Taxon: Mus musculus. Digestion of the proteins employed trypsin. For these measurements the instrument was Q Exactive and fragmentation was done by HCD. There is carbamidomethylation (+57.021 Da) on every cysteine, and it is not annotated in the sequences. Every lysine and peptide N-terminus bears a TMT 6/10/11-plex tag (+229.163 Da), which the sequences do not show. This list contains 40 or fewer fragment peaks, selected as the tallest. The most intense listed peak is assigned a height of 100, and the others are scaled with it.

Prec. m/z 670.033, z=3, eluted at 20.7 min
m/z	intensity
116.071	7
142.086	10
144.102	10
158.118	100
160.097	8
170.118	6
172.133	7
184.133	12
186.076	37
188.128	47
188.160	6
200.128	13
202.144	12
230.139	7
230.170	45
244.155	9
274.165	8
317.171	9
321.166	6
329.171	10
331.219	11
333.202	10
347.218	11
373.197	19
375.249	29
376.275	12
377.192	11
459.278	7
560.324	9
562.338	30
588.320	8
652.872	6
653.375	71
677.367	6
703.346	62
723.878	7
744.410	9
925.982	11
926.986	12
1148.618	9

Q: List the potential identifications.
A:
* TQEDPSSKDGEK, 99%

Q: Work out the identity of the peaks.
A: [(230.170, "cleaved tag"), (244.155, "y2-H2O 2+"), (331.219, "b1"), (376.275, "y1"), (459.278, "b2"), (560.324, "a3"), (562.338, "y3"), (588.320, "b3"), (653.375, "y8 2+"), (677.367, "y4"), (703.346, "b4"), (723.878, "b9 2+"), (744.410, "internal-PSSKD")]